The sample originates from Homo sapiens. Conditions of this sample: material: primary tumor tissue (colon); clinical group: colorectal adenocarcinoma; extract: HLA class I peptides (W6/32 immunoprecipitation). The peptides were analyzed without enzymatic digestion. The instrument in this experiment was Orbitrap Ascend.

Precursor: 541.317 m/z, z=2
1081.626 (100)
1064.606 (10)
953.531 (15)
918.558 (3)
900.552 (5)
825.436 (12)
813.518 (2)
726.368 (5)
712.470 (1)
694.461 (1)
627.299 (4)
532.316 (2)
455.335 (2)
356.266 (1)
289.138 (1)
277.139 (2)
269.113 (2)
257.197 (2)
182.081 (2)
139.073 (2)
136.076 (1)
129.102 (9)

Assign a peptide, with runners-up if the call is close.
KKVVKETSY
Estimated probability: 0.99
Also possible: none close

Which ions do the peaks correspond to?
136.076 imm Y | 182.081 y1 | 257.197 b2 | 269.113 y2 | 356.266 b3 | 455.335 b4 | 532.316 parent-H2O 2+ | 627.299 y5 | 694.461 b6-H2O | 712.470 b6 | 726.368 y6 | 813.518 b7 | 825.436 y7 | 900.552 b8 | 953.531 y8 | 1081.626 parent

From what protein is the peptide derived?
Mitochondrial carrier homolog 1 (MTCH1, Q9NZJ7), residues 192 to 200.

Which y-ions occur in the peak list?
y1, y2, y5, y6, y7 and y8.

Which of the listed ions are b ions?
b2, b3, b4, b6, b7 and b8.